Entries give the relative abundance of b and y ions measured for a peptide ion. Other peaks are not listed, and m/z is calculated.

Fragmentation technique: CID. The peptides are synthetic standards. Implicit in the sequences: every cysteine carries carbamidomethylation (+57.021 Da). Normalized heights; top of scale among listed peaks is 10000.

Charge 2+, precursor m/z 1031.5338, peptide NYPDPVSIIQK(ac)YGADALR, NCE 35
359.240|400(y(3)) 474.267|400(y(4)) 545.304|400(y(5)) 602.326|1400(y(6)) 686.314|300(b(6)) 730.875|100(b(12)++) 765.389|1700(y(7)) 786.941|1600(y(14)++)
844.454|100(y(15)++) 886.430|400(b(8)) 892.981|10000(y(16)++) 935.495|1100(y(8)) 944.478|200(b(17)++) 974.512|1100(y(17)++) 999.515|1000(b(9)) 1063.553|1500(y(9))
1127.573|300(b(10)) 1176.637|2200(y(10)) 1289.721|400(y(11)) 1297.679|400(b(11)) 1376.753|2400(y(12)) 1460.742|500(b(12)) 1475.822|100(y(13)) 1517.763|200(b(13))
1572.874|1400(y(14)) 1588.801|100(b(14)) 1687.901|200(y(15)) 1703.828|300(b(15)) 1784.954|500(y(16)) 1887.949|200(b(17))